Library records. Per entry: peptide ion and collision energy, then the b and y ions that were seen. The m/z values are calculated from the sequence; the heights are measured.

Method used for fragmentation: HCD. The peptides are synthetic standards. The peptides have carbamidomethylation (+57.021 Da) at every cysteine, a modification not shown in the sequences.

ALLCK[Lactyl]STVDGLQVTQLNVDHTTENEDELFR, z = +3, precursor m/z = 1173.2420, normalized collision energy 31
175.119 37 y1+
185.128 89 b2+
298.213 55 b3+
322.187 7 y2+
435.271 17 y3+
473.257 3 b8++
526.238 6 y8++
564.314 33 y4+
627.286 3 y10++
679.341 5 y5+
695.815 11 y11++
859.884 35 y14++
916.427 4 y15++
922.427 19 y7+
980.456 12 y16++
1030.980 71 y17++
1051.469 2 y8+
1060.534 8 b9+
1080.514 8 y18++
1117.556 5 b10+
1144.543 42 y19++
1152.517 14 y9+
1229.596 97 y21++
1253.564 32 y10+
1287.109 100 y22++
1336.644 30 y23++
1387.167 48 y24++
1390.623 36 y11+
1430.683 39 y25++
1505.650 14 y12+
1530.741 10 y26++
1604.719 3 y13+
1718.762 2 y14+

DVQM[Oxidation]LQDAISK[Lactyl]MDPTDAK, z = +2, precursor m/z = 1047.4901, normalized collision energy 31
147.113 53 y1+
215.103 43 b2+
218.150 35 y2+
333.177 22 y3+
343.161 62 b3+
434.225 4 y4+
490.197 96 b4+
531.277 100 y5+
589.292 50 y10++
603.281 32 b5+
646.304 60 y6+
682.324 21 y12++
724.842 23 b12++
777.345 43 y7+
876.413 6 y15++
917.403 35 b8+
938.919 5 b16++
940.442 3 y16++
974.437 3 b17++
1030.487 46 b9+
1064.493 15 y9+
1117.519 3 b10+
1177.577 30 y10+
1248.614 14 y11+
1363.641 24 y12+
1491.700 10 y13+

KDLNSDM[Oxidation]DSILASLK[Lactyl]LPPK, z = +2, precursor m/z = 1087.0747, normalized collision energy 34
147.113 5 y1+
244.129 47 b2+
244.166 7 y2+
341.218 1 y3+
357.213 100 b3+
454.302 3 y4+
471.256 1 b4+
1719.847 5 b15+

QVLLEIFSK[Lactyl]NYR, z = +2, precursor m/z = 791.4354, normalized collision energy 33
175.119 32 y1+
228.134 50 b2+
338.182 8 y2+
341.218 30 b3+
452.225 8 y3+
454.302 5 b4+
583.345 4 b5+
652.341 7 y4+
739.373 39 y5+
886.442 78 y6+
999.526 64 y7+
1128.568 100 y8+
1241.652 69 y9+
1354.737 71 y10+

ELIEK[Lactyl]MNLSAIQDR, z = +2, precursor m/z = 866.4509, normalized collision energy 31
175.119 91 y1+
243.134 98 b2+
290.146 11 y2+
356.218 11 b3+
418.204 63 y3+
458.746 3 y8++
522.276 10 b8++
531.289 24 y4+
602.326 24 y5+
624.324 13 y10++
685.377 9 b5+
689.358 100 y6+
802.442 29 y7+
916.485 85 y8+
930.460 7 b7+
1047.525 65 y9+
1247.641 24 y10+
1376.684 44 y11+

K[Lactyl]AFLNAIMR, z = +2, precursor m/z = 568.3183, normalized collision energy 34
175.119 11 y1+
272.160 25 b2+
306.159 6 y2+
419.229 27 b3+
490.281 9 y4+
532.313 1 b4+
604.324 33 y5+
646.356 1 b5+
717.408 36 y6+
864.476 100 y7+
935.513 47 y8+

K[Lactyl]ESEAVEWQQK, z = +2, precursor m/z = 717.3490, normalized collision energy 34
147.113 15 y1+
275.171 27 y2+
330.166 68 b2+
403.230 22 y3+
417.198 41 b3+
516.238 16 b8++
546.241 7 b4+
589.309 63 y4+
617.278 9 b5+
716.346 3 b6+
718.352 53 y5+
817.420 36 y6+
845.389 4 b7+
888.457 45 y7+
1017.500 17 y8+
1031.468 1 b8+
1104.532 100 y9+
1159.527 2 b9+
1233.575 25 y10+

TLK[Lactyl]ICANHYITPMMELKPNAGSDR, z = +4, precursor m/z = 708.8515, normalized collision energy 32
175.119 24 y1+
215.139 31 b2+
282.147 1 y8+++
290.146 1 y2+
358.670 14 y7++
377.178 2 y3+
415.255 22 b3+
422.717 15 y8++
434.199 6 y4+
479.259 1 y9++
482.567 5 y13+++
505.237 7 y5+
516.250 2 y14+++
528.339 2 b4+
543.781 3 y10++
609.301 25 y11++
619.279 3 y6+
643.832 1 b10++
653.985 2 y17+++
674.821 6 y12++
706.358 1 b17+++
716.332 100 y7+
723.347 48 y13++
773.871 12 y14++
806.717 1 y21+++
830.413 5 y15++
844.427 24 y8+
873.922 5 b14++
886.762 2 b23+++
911.945 7 y16++
938.444 1 b15++
957.511 17 y9+
980.474 4 y17++
1037.496 3 y18++
1073.014 3 y19++
1086.554 4 y10+
1200.100 1 b20++
1217.594 7 y11+
1348.635 2 y12+
1445.688 2 y13+
1546.735 1 y14+

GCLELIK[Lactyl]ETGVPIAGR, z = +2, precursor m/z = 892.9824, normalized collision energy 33
175.119 9 y1+
232.140 13 y2+
303.178 13 y3+
331.143 3 b3+
416.262 2 y4+
460.186 7 b4+
513.314 98 y5+
550.309 1 y10++
573.270 2 b5+
612.383 9 y6+
669.404 31 y7+
686.354 1 b6+
770.452 47 y8+
899.495 58 y9+
1099.611 100 y10+
1173.582 1 b10+
1212.695 52 y11+
1325.779 26 y12+
1454.821 11 y13+
1567.905 3 y14+

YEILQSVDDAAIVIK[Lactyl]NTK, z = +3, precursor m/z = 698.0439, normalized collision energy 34
147.113 37 y1+
248.160 8 y2+
293.113 46 b2+
338.205 11 y5++
362.203 38 y3+
406.197 31 b3+
519.281 8 b4+
562.320 70 y4+
647.340 12 b5+
675.404 93 y5+
734.372 8 b6+
774.472 100 y6+
833.440 6 b7+
887.556 38 y7+
948.467 5 b8+
958.593 16 y8+
1063.494 15 b9+
1134.531 11 b10+
1205.568 11 b11+
1259.684 5 y11+

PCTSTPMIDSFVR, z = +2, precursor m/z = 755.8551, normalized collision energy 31
175.119 37 y1+
258.091 72 b2+
274.187 5 y2+
359.138 24 b3+
446.170 9 b4+
482.750 14 y8++
508.288 28 y4+
547.218 5 b5+
623.315 20 y5+
644.271 3 b6+
736.399 8 y6+
867.439 5 y7+
964.492 100 y8+
1065.540 10 y9+
1152.572 27 y10+
1253.620 42 y11+
1413.650 9 y12+

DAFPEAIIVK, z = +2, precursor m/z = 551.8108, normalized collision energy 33
147.113 18 y1+
187.071 33 b2+
246.181 9 y2+
334.140 5 b3+
359.265 16 y3+
385.245 71 y7++
458.779 7 y8++
472.349 5 y4+
543.386 19 y5+
672.429 20 y6+
769.482 100 y7+
916.550 6 y8+

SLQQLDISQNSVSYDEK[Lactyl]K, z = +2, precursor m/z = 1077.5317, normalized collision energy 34
147.113 16 y1+
201.123 6 b2+
329.182 5 b3+
347.229 5 y2+
1013.526 100 b9+
1127.569 24 b10+
1214.601 25 b11+

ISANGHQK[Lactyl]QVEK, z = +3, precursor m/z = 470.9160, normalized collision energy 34
147.113 69 y1+
201.123 28 b2+
276.155 41 y2+
375.224 36 y3+
484.762 47 y7++
503.282 17 y4+
513.272 31 y8++
570.294 36 y9++
605.812 31 y10++
649.328 100 y11++
703.398 34 y5+
708.342 7 b7+
831.457 34 y6+
968.516 14 y7+
1025.537 30 y8+
1139.580 7 y9+